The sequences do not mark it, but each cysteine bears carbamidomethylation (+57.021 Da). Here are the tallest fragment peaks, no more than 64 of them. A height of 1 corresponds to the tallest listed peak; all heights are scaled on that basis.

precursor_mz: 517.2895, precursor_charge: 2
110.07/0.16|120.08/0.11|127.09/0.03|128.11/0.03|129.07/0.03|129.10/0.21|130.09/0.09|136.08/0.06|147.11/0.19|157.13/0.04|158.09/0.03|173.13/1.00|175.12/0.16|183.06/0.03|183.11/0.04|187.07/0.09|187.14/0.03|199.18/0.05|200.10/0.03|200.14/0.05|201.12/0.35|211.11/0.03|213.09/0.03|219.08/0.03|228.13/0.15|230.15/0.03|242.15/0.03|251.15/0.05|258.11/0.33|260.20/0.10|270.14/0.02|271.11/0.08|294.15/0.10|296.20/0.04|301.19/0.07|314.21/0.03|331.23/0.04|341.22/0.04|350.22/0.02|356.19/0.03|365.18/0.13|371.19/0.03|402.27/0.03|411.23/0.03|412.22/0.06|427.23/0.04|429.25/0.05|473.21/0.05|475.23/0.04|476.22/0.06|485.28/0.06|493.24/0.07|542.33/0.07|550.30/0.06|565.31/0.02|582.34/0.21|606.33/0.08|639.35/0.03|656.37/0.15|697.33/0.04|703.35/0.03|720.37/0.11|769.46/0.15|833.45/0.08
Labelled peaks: {"y1-H2O": 129.10, "y1-NH3": 130.09, "y1": 147.11, "a2": 173.13, "b2-H2O": 183.11, "internal QA": 200.10, "internal LN-CO": 200.14, "b2": 201.12, "internal AM[+15.9949]": 219.08, "internal LN": 228.13, "y2-CH4SO": 230.15, "internal IQ": 242.15, "y2": 294.15, "b3-H2O": 296.20, "y3-CH4SO": 301.19, "b3": 314.21, "internal LLN": 341.22, "internal NIQ": 356.19, "y3": 365.18, "internal NIQA": 427.23, "y4-CH4SO": 429.25, "y4-H2O": 475.23, "y4-NH3": 476.22, "y4": 493.24, "y5-CH4SO": 542.33, "y5": 606.33, "y6-CH4SO": 656.37, "y6-NH3": 703.35, "y6": 720.37, "y7-CH4SO": 769.46, "y7": 833.45}
Top candidate: SLLNIQAM[+15.9949]K
Chance of being right: 99%
Modifications: oxidation on M8 | Precursor mass error: +0.7 ppm | Share of listed intensity explained: 62% | Bond coverage: 7 of 8

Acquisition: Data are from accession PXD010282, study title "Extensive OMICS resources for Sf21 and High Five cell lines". Organisms in this study: Spodoptera frugiperda and Trichoplusia ni. Experimental condition: strain: Sf21; material: cells; extract: tryptic peptides, high pH reversed-phase prefractionated; method: MaxQuant Andromeda peak list, HCD FTMS. The protease used was trypsin. Fragment peaks have been charge-reduced to 1+ wherever their charge could be determined.